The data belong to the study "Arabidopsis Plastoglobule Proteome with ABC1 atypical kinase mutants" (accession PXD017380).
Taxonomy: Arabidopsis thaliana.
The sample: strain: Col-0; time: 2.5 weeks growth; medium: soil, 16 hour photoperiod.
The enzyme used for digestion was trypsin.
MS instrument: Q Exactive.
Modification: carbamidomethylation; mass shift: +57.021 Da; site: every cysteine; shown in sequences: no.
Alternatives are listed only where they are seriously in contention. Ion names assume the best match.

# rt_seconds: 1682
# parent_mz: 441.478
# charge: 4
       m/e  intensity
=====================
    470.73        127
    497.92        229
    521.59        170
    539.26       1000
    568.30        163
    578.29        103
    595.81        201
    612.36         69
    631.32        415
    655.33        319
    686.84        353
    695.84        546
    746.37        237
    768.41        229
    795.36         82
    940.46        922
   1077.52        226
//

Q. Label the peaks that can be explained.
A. 470.73 = y8++, 497.92 = y13+++, 521.59 = y14+++, 539.26 = y9++, 568.30 = y4, 595.81 = y10++, 631.32 = y11++, 655.33 = y5, 686.84 = y12-H2O++, 695.84 = y12++, 746.37 = y13++, 768.41 = y6, 940.46 = y8, 1077.52 = y9

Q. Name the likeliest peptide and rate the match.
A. SIATEALHGDISQHQR
Confidence: almost certain, 99%
Next best: none

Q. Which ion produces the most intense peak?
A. m/z 539.26 is due to y9++, that is, the last 9 residues (HGDISQHQR), charge 2+.

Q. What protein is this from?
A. DEAD-box ATP-dependent RNA helicase 3, chloroplastic (RH3, Q8L7S8), residues 374 to 389; number of other genes with the same peptide: 3.

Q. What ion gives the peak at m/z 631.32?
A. You are looking at y11++ at m/z 631.32, which corresponds to the last 11 residues (ALHGDISQHQR), charge 2+.